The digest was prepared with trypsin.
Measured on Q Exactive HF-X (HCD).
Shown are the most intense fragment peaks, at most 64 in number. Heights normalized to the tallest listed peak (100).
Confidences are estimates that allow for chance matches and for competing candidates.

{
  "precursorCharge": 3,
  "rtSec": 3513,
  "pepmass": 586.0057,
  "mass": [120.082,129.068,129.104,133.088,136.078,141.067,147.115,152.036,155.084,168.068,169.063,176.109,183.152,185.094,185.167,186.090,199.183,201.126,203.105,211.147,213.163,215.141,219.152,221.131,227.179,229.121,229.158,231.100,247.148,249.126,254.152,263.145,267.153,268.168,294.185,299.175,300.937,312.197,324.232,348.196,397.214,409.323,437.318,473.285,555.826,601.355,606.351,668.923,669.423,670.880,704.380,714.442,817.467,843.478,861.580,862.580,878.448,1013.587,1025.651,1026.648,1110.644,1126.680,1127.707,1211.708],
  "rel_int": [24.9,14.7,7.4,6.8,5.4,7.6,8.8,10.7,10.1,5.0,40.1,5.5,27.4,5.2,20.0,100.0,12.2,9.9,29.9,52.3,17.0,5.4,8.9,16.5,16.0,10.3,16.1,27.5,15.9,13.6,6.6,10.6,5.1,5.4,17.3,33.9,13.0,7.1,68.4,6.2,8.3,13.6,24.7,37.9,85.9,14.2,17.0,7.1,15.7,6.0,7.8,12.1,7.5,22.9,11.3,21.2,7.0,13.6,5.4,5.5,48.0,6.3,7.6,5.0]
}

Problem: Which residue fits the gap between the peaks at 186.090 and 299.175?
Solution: They sit 113.085 apart, and that matches leucine or isoleucine (L/I) (residue mass 113.084).

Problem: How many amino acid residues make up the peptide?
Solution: 16 amino acid residues.

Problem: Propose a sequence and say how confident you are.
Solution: GQLVFTPGIEIGHIFK
Conf.: 0.99

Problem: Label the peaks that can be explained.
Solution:
- 147.115: y1
- 294.185: y2
- 601.355: y5
- 714.442: y6
- 843.478: y7
- 1013.587: y9
- 1110.644: y10
- 555.826: y10++
- 606.351: y11++
- 186.090: b2
- 299.175: b3
- 129.104: y1-H2O
- 670.880: y12-H2O++
- 169.063: b2-NH3
- 268.168: internal PGI
- 348.196: internal VFT
- 397.214: internal PGIE
- 120.082: Imm-F